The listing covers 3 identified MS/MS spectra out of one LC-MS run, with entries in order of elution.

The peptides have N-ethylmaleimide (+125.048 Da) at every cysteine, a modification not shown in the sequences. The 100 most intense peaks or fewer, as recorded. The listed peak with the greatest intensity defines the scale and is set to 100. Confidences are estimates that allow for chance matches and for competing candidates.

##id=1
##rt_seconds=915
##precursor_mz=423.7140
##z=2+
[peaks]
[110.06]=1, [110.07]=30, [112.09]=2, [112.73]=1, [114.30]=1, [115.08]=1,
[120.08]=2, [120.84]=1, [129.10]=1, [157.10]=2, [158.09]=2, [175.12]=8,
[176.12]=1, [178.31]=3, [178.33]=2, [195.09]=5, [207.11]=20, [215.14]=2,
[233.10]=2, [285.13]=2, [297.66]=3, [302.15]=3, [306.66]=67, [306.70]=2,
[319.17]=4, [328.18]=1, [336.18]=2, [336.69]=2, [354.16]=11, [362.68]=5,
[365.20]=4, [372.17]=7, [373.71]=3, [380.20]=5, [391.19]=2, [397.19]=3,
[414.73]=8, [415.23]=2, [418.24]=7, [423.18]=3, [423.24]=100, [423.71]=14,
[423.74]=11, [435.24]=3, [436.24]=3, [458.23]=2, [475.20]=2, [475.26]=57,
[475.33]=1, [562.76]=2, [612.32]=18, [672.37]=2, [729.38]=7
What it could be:
1. SFHGVSGR: 99%
Formula: C36H55N13O11 | Theoretical neutral mass: 845.4144 Da | Mass error: -1.1 ppm | Cleavages seen: 6 of 7 | Observed mass: 845.413 Da
Peak identities:
110.07,immonium H
112.09,immonium R-NH3
120.08,immonium F
129.10,GV-CO internal
157.10,GV internal
158.09,y1-NH3
175.12,y1
176.12,y1 isotope
195.09,HG internal
207.11,a2
285.13,FH internal
297.66,y6-H2O++
302.15,y3-NH3
306.66,y6++
319.17,y3
354.16,b3-H2O
372.17,b3
380.20,y7++
418.24,y4
423.71,precursor++
458.23,y5-NH3
475.26,y5
612.32,y6

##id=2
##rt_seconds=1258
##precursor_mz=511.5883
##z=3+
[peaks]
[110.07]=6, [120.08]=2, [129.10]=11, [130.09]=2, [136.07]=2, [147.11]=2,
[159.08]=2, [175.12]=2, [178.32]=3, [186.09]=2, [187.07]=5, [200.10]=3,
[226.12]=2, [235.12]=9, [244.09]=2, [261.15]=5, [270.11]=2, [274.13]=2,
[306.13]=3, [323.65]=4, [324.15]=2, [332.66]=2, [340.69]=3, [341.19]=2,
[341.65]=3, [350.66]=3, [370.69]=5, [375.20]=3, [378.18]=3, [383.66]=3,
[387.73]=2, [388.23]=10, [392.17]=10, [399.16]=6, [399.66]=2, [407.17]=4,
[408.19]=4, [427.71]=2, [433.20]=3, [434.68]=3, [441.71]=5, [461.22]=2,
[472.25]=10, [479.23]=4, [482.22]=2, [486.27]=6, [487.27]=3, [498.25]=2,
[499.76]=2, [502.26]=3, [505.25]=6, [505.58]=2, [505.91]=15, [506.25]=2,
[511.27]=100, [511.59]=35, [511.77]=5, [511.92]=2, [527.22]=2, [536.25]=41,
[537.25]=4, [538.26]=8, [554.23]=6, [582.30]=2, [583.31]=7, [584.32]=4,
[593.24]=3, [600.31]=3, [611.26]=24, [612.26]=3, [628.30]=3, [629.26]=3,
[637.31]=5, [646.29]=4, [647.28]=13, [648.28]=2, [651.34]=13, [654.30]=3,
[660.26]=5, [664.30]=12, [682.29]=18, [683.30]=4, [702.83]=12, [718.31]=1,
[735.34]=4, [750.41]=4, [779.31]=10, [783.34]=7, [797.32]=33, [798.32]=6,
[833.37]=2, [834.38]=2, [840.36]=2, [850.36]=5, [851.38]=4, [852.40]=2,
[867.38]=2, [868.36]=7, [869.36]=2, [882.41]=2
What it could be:
1. KMEEQHVIYGGNK: 99%
Formula: C66H105N19O21S | Theoretical neutral mass: 1531.7453 Da | Mass error: -1.5 ppm | Cleavages seen: 8 of 12 | Observed mass: 1531.743 Da
Peak identities:
110.07,immonium H
129.10,y1-H2O
130.09,y1-NH3
136.07,immonium Y
147.11,y1
261.15,y2
375.20,y4
383.66,b6-NH3++
392.17,b6++
433.20,b7-NH3++
441.71,b7++
498.25,b8++
499.76,y9-NH3++
505.91,precursor-NH3+++
506.25,precursor-NH3+++ isotope
511.59,precursor+++
511.92,precursor+++ isotope
538.26,y5
629.26,b5-NH3
637.31,y11++
651.34,y6
702.83,y12++
750.41,y7
783.34,b6
882.41,b7

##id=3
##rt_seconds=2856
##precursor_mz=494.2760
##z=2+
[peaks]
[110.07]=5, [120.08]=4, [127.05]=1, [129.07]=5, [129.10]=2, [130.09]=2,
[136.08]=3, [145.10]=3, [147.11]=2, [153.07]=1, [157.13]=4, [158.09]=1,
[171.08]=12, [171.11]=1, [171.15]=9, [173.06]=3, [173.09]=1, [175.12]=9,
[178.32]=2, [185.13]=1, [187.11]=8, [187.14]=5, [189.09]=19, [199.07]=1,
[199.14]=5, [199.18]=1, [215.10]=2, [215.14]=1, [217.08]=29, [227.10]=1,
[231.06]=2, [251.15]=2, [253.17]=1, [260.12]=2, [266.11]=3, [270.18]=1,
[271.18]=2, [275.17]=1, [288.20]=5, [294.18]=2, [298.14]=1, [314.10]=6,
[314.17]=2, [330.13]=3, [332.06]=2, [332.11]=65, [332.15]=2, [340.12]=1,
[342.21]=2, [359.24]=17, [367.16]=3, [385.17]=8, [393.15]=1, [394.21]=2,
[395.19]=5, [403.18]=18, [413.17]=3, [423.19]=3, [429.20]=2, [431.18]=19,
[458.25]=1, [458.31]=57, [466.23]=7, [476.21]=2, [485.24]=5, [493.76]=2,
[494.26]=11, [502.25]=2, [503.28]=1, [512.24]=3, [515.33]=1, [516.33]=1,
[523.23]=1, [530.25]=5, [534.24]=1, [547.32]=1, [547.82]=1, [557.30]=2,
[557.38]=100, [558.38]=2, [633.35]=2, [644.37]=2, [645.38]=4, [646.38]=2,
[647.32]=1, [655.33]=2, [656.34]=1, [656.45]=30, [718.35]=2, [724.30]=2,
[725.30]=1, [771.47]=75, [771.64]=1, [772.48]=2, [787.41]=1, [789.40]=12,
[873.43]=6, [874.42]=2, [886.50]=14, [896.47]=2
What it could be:
1. TDDVVVALR: 99%
Formula: C42H74N12O15 | Theoretical neutral mass: 986.5397 Da | Mass error: -2.2 ppm | Cleavages seen: 8 of 8 | Observed mass: 986.537 Da
Peak identities:
157.13,AL-CO internal
158.09,y1-NH3
171.11,VA internal
171.15,VV-CO internal
175.12,y1
185.13,AL internal
187.11,DV-CO internal
189.09,a2
199.07,b2-H2O
199.14,VV internal
215.10,DV internal
217.08,b2
231.06,DD internal
270.18,VVA internal
271.18,y2-NH3
288.20,y2
314.10,b3-H2O
330.13,DDV internal
332.11,b3
342.21,y3-NH3
359.24,y3
403.18,a4
413.17,b4-H2O
429.20,DDVV internal
431.18,b4
458.31,y4
502.25,a5
512.24,b5-H2O
530.25,b5
557.38,y5
558.38,y5 isotope
656.45,y6
771.47,y7
772.48,y7 isotope
886.50,y8

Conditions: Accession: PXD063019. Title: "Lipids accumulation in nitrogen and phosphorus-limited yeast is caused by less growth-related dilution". Organisms in this study: Yarrowia lipolytica and Rhodotorula toruloides. Recorded for this sample: strain: IFO0880; material: cells; method: label-free data-dependent acquisition, Orbitrap Fusion Lumos. The sample was digested using trypsin. Dissociation method: HCD.